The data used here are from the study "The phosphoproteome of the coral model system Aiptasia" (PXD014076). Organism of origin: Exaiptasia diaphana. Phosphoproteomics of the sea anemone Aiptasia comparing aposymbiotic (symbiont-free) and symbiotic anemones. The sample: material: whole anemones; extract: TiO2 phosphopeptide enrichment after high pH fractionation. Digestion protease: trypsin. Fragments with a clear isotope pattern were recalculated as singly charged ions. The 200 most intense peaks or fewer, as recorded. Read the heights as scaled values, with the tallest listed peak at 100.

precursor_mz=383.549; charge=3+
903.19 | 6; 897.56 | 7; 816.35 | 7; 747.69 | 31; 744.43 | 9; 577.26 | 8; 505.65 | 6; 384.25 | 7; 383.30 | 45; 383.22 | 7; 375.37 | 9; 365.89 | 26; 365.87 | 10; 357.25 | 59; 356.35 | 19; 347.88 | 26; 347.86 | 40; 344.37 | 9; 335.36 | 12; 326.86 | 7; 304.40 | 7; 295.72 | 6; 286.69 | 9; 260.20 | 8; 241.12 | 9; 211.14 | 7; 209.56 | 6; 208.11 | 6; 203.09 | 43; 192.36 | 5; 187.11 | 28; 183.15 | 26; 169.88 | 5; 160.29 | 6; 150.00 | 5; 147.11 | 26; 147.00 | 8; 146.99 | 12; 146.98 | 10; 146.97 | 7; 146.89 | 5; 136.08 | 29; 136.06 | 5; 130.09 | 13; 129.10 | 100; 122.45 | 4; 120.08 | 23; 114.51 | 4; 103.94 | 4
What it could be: {"KEFGDSKPLK": "99%"}
Formula: C52H85N13O16; Intensity explained: 34%; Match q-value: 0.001; From protein: Adenosylhomocysteinase (A0A913XDP4); Organism: Exaiptasia diaphana; Precursor neutral mass: 1147.625 Da; Residues whose order the peaks leave open: K1-F3, G4-D5, S6-K7
Matched peaks:
mz,ion
129.10,y1-H2O
357.25,y3
147.11,y1
120.08,immonium F
130.09,y1-NH3
286.69,y5 2+
744.43,y7
241.12,b2-NH3
577.26,b5
260.20,y2